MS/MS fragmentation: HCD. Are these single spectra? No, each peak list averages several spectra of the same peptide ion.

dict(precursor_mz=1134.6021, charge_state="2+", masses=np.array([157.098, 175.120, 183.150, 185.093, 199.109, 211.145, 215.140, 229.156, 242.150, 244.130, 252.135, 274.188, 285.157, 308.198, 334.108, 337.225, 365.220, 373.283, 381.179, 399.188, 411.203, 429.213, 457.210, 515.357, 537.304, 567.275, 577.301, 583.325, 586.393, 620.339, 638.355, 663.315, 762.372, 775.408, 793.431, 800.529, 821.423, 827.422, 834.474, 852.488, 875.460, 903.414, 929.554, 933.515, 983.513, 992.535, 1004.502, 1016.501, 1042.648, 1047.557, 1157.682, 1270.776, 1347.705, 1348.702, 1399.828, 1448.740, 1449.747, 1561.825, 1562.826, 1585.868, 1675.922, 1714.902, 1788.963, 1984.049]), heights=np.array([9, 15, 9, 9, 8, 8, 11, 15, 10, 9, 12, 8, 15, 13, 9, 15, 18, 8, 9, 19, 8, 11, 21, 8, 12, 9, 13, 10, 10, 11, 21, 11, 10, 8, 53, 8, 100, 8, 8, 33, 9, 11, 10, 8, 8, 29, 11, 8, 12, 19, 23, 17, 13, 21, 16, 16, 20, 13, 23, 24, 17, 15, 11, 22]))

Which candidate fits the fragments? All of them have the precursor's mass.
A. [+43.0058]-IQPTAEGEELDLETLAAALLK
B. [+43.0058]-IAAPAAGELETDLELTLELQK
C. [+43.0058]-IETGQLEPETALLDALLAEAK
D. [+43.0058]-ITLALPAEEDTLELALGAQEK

Option A.

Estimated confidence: 0.99
Labelled peaks:
- 157.098: b1
- 285.157: b2
- 373.283: y3
- 399.188: internal PTAE
- 515.357: y5
- 586.393: y6
- 793.431: y15²⁺
- 800.529: y8
- 929.554: y9
- 983.513: y19-H2O²⁺
- 992.535: y19²⁺
- 1042.648: y10
- 1047.557: y20-H2O²⁺
- 1157.682: y11
- 1270.776: y12
- 1399.828: y13
- 1585.868: y15
- 1714.902: y16
- 1984.049: y19